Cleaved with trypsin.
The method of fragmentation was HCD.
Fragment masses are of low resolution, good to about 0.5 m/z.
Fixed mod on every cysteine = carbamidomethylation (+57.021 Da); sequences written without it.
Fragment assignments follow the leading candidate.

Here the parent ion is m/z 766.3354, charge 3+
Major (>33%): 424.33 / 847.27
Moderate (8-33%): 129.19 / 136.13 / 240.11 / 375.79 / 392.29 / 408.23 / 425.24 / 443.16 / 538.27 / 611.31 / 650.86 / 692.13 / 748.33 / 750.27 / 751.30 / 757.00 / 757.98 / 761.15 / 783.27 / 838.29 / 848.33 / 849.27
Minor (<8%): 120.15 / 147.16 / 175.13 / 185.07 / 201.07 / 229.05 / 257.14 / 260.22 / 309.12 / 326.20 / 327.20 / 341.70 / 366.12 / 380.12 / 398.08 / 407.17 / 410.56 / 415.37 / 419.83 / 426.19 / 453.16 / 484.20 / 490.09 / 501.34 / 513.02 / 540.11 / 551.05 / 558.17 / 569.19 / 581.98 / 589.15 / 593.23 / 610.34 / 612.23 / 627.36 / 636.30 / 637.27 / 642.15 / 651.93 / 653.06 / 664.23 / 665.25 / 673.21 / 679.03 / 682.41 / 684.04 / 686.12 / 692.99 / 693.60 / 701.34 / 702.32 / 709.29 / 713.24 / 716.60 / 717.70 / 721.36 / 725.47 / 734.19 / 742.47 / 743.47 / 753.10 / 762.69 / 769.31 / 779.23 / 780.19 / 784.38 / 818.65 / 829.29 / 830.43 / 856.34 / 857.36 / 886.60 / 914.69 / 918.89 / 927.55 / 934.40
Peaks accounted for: 424.33 = y7++; 847.27 = y7; 848.33 = y7 M+1; 538.27 = y9++; 751.30 = b8-H2O; 136.13 = Imm-Y; 375.79 = y6++; 750.27 = y6; 240.11 = b2-NH3; 611.31 = b6 or b12++; 443.16 = b4; 129.19 = b2++; 650.86 = b13-H2O++; 838.29 = b9-H2O; 175.13 = y1; 769.31 = b8; 257.14 = b2; 856.34 = b9; 682.41 = b7
Top hit: QQSVPAASSYDSPMPPSM[Oxidation]EDR with an M+1 precursor
Certainty: 99%
Backbone bonds with an ion: 9 of 20 | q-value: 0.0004 | Neutral mass: 2295.984 Da (M+1 peak) | Residues the ladder does not order: S3-V4, P5-A7, Y10-S12, P13-M14, P16-D20